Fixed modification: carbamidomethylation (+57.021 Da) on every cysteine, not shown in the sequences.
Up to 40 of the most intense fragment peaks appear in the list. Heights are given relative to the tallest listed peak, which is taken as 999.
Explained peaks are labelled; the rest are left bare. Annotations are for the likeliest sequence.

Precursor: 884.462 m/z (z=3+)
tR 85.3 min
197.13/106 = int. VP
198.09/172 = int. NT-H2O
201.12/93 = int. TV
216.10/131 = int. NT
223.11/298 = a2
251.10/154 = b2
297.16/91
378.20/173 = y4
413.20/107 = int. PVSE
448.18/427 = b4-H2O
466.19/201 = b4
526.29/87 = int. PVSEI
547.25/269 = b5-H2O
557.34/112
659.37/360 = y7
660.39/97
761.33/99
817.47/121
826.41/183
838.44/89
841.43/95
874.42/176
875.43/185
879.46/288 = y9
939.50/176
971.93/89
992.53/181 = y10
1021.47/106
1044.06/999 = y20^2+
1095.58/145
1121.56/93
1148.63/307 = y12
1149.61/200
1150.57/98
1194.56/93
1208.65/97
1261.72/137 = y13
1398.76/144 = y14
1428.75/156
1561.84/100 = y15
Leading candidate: SYNTVPVSEIYHLGVLGYPALSSGK
Conf.: 90%
PTMs: none; Formula: C122H187N29O37; Calculated monoisotopic mass: 2650.3643 Da; Intensity explained: 65%; Bonds covered: 11 of 24

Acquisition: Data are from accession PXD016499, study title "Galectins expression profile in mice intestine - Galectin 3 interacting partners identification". Species: Mus musculus. Recorded for this sample: strain: C57BL/6; material: jejunum enterocytes. The protein sample was treated with trypsin for digestion. Spectra were acquired by HCD fragmentation.